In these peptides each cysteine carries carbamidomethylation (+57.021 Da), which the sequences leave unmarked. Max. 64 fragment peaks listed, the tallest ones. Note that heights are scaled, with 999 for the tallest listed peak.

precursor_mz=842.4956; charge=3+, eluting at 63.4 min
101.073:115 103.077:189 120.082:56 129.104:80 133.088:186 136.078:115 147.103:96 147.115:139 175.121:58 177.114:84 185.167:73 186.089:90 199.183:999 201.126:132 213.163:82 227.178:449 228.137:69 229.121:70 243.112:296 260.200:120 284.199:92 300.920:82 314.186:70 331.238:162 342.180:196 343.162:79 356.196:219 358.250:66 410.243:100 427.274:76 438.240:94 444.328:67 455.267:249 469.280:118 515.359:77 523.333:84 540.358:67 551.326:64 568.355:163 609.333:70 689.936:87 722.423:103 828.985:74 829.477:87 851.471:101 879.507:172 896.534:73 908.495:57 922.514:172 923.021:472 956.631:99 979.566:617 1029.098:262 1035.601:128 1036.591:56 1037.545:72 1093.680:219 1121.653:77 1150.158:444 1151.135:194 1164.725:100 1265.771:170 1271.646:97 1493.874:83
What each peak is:
y1+ +K	147.115
y2+ +I	260.200
y3+ +A	331.238
y4+ +L	444.328
y5+ +A	515.359
y9+	956.631
y10+ +H	1093.680
y11+ +A	1164.725
y12+ +T	1265.771
y13++ +I	689.936
y14+ +D	1493.874
y15++ +Y	828.985
y16++ +T	879.507
y17++ +S	923.021
y18++ +L	979.566
y19++ +V	1029.098
y21++ +GQ	1121.653
y22++ +G	1150.158
b2+ +IL	227.178
b3+ +G	284.199
b5+ +GQ	469.280
b6+ +V	568.355
y1-H2O+	129.104
b6-NH3+	551.326
a2+	199.183
a6+	540.358
VL-CO internal	185.167
GQ internal	186.089
LS internal	201.126
VL internal	213.163
QV internal	228.137
DI internal	229.121
GGQ internal	243.112
GGQV internal	342.180
LGGQ internal	356.196
Q immonium	101.073
Y immonium	136.078
Best match: ILGGQVLSTYDITAHINTLALAIK - 99%
Mods: none | Theoretical neutral mass: 2524.4265 Da | Mass error: +15.2 ppm | Bonds covered: 18 of 23 | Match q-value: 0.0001 | Species: Carnobacterium maltaromaticum | Measured neutral mass: 2524.465 Da

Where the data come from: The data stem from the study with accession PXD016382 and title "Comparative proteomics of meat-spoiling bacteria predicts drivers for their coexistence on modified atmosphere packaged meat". Conditions of this sample: material: bacterial cells; medium: meat simulation medium; time: exponential growth phase. Proteins were proteolysed with trypsin. Spectra were recorded on Q Exactive HF-X using HCD fragmentation.